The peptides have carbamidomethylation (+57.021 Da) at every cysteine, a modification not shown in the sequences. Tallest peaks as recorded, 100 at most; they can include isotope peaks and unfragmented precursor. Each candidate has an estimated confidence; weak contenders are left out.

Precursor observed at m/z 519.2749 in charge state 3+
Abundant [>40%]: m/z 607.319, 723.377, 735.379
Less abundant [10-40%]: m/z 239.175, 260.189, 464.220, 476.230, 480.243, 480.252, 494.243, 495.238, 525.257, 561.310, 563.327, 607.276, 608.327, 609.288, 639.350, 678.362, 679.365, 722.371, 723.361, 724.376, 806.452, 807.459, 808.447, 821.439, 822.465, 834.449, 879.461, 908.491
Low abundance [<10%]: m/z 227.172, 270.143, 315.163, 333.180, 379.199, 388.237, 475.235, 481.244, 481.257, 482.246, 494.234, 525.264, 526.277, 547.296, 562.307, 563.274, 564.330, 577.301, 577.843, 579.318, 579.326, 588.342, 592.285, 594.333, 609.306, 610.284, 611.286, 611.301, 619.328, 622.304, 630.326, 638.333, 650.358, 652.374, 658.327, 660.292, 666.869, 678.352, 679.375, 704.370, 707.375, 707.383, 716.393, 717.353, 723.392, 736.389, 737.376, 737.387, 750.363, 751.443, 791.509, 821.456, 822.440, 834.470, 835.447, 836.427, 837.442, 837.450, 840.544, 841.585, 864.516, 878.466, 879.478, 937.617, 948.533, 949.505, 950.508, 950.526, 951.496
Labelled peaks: y3 333.180 | y4 480.243 | y5 609.288 | y6 722.371 | y7 821.439 | y8 878.466 | y9 949.505 | b4 494.234 | b5 607.319 | b6 678.352 | b7 735.379 | b8 834.449 | y3-H2O 315.163 | y6-H2O 704.370 | b4-H2O 476.230 | a5 579.326 | a6 650.358 | a7 707.383 | a8 806.452 | y4 13C 481.244 | b5 13C 608.327 | b7 13C 736.389 | a8 13C 807.459 | y7 13C 822.440 | b8 13C 835.447 | y8 13C 879.478 | y9 13C 950.508
Sequences that fit:
* RSYSLAGVIEFEGK	0.99
Calculated monoisotopic mass: 1554.8042 Da
Precursor error: -0.9 ppm
Protein match: ATP-binding protein (NEF87_004730, A0ABY6HY34)
Location: 477-490
Order not shown by the fragments: R1-S4, E12-K14

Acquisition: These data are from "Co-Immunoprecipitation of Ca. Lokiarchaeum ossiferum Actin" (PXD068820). The sample is from Candidatus Lokiarchaeum ossiferum. Recorded for this sample: material: formaldehyde-crosslinked cell lysate; treatment: IgG beads (control); extract: immunoprecipitation, on-bead digest. The peptides come from proteins digested with trypsin. Acquisition instrument: timsTOF HT.